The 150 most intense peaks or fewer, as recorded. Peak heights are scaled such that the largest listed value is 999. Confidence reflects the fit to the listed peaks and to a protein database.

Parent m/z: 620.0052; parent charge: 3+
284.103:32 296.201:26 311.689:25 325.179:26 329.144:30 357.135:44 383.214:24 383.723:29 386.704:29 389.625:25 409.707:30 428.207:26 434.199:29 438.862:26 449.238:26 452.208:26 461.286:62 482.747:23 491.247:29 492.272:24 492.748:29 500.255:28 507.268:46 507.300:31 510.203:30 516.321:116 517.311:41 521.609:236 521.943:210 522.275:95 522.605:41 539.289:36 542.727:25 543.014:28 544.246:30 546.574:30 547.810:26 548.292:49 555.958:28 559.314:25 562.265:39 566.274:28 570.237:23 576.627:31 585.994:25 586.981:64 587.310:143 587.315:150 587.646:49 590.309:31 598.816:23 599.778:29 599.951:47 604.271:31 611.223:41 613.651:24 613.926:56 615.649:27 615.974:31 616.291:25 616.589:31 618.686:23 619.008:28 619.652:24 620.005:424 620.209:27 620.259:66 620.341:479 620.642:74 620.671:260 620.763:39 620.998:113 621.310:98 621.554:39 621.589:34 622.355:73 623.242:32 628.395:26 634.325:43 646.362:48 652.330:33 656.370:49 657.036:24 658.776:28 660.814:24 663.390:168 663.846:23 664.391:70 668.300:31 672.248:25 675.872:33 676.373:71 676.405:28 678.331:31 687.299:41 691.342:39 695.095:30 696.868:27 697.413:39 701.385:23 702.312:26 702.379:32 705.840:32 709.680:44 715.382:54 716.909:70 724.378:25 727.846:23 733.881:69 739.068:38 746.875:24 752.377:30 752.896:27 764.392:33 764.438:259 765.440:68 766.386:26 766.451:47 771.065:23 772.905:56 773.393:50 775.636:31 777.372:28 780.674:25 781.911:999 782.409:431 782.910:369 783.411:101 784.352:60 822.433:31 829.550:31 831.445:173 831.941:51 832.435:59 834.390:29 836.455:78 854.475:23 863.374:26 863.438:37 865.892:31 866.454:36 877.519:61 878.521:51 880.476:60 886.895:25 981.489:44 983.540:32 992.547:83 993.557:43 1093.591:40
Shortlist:
1) VPVPDGSLTDITFNVKR | firm
Modifications: none | Calculated mass: 1856.9996 Da | Mass error: -3.1 ppm | Matched intensity: 56% | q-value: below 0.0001
Matched peaks:
b3	296.201
y4	516.321
y14^3	521.609
y14^3 isotope	521.943
y14^3 2nd isotope	522.275
y14^3 3rd isotope	522.605
y16^3	586.981
precursor^3	620.005
precursor^3 isotope	620.341
precursor^3 2nd isotope	620.671
b7-H2O	634.325
y5-NH3	646.362
b7	652.330
y5	663.390
y5 isotope	664.391
y12^2	675.872
y13-H2O^2	724.378
y6	764.438
y6 isotope	765.440
y14-H2O^2	772.905
y14-NH3^2	773.393
y14^2	781.911
y14^2 isotope	782.409
y14^2 2nd isotope	782.910
y14^2 3rd isotope	783.411
y15-H2O^2	822.433
y15^2	831.445
y15^2 isotope	831.941
y15^2 2nd isotope	832.435
b9	866.454
y7	877.519
y7 isotope	878.521
b10	981.489
y8	992.547
y8 isotope	993.557
y9	1093.591

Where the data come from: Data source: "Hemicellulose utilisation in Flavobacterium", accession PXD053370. The material is from Flavobacterium sp. F52. Experimental condition: strain: DSM2064 (UW101); material: whole cells; medium: minimal A medium with glucose. Peptides were generated by digestion with trypsin. Note that the instrument was Orbitrap Fusion.